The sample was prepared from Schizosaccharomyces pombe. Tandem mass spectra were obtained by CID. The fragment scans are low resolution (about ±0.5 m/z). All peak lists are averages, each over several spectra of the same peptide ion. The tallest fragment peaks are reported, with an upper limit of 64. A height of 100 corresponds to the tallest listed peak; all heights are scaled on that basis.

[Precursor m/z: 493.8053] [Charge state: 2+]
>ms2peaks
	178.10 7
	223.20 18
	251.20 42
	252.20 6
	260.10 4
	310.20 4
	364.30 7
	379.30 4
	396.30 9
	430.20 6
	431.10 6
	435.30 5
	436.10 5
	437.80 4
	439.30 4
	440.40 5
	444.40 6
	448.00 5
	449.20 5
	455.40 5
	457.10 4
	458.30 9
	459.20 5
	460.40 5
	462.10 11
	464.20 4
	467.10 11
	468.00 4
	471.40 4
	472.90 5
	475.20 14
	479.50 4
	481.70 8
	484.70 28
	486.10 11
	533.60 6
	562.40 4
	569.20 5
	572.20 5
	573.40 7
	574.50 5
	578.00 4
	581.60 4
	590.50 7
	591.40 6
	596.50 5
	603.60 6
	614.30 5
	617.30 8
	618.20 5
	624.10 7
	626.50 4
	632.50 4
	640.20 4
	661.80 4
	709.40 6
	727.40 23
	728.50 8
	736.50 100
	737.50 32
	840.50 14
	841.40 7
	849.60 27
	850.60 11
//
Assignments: y2 +LK (260.10) | y5 +SLL (573.40) | y6 +Y (736.50) | y7 +L (849.60) | b2 +HL (251.20) | b5 +YSL (614.30) | b6 +L (727.40) | b7 +L (840.50) | b3-H2O (396.30) | b6-H2O (709.40) | a2 (223.20) | parent-H2O^2 (484.70) | b6 iso1 (728.50) | y6 iso1 (737.50) | b7 iso1 (841.40) | y7 iso1 (850.60)
Putative peptide: HLYSLLLK
Confidence: 95%
PTMs: none | Molecular formula: C48H79N11O11 | Backbone bonds with an ion: 6 of 7